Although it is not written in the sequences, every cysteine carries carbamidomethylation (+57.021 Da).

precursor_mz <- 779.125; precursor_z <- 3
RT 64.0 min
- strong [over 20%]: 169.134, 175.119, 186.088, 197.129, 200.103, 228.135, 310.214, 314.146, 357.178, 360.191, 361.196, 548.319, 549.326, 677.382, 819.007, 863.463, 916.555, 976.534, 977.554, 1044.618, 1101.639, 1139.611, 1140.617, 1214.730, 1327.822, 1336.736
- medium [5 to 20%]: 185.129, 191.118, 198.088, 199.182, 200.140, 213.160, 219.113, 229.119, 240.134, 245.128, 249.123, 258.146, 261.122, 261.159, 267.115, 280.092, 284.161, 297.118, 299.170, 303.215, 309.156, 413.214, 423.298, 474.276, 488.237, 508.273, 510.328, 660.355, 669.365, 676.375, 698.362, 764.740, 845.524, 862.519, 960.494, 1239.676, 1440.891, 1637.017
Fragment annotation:
y1 +R	175.119
y2 +K	303.215
y7	845.524
y8 +A	916.555
y10 +GA	1044.618
y11 +G	1101.639
y12 +L	1214.730
y13 +L	1327.822
y14 +L	1440.891
y16 +PV	1637.017
y16²⁺	819.007
y17²⁺ +S	862.519
b2 +NA	186.088
b3 +Q	314.146
b4 +V	413.214
b3-NH3	297.118
int. GAA	200.103
int. LGG	228.135
int. SPV	284.161
int. AQV	299.170
int. PVL	310.214
int. PVLL	423.298
Rank 1: NAQVAQSPVLLLGGAASTLLQKR (almost certain)
Bonds covered: 14 of 22
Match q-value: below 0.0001
Protein match: 2-hydroxyacyl-CoA lyase 2 (Ilvbl, Q8BU33)
Location: 135-157
Neutral mass: 2334.353 Da
Stretches of unproven order: N1-A2, A5-Q6, P8-V9, G14-A15, S17-Q21

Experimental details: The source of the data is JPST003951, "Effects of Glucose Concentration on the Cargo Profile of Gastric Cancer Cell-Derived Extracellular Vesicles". Sample species: Mus musculus. Conditions of this sample: strain: GAN-KP gastric cancer cells; material: extracellular vesicles from conditioned medium. Proteolysis was carried out with trypsin. The mass spectrometer was Q Exactive.